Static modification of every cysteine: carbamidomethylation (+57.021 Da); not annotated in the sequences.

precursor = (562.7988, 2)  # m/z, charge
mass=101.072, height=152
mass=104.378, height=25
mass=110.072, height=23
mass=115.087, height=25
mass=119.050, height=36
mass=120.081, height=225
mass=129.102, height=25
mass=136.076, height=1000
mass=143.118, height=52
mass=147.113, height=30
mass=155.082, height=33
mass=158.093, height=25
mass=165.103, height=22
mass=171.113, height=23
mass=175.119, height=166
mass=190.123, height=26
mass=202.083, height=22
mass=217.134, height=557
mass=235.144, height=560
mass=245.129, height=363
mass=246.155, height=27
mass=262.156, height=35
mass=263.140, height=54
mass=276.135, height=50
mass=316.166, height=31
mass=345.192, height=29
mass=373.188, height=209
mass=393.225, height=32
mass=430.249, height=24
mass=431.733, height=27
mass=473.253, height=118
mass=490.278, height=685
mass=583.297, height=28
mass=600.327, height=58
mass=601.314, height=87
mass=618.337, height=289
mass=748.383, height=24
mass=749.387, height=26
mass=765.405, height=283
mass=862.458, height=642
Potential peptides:
1) YVPFQPFAR, probability 0.99
Calculated monoisotopic mass: 1123.5815 Da | Precursor mass error: +1.4 ppm | Bond coverage: 7 of 8 | Protein match: 2-isopropylmalate synthase (leuA, A0ABR4RF75) | Location: 10-18 | Taxon: Bordetella bronchiseptica
Peak assignments:
136.076	Y immonium
490.278	y4+
862.458	y7+
235.144	a2+
245.129	b2-H2O+
618.337	y5+
765.405	y6+
120.081	F immonium
373.188	int(PFQ)
175.119	y1+
101.072	Q immonium
473.253	y4-NH3+
601.314	y5-NH3+
263.140	b2+
276.135	int(FQ)
393.225	y3+
316.166	int(PFA)
246.155	y2+
431.733	y7++
158.093	y1-NH3+
748.383	y6-NH3+

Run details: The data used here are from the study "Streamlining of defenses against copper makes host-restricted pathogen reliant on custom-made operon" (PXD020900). Taxon: Bordetella bronchiseptica. Conditions of this sample: material: cells; medium: Stainer-Scholte medium. Protease: trypsin. Spectra were acquired on Q Exactive.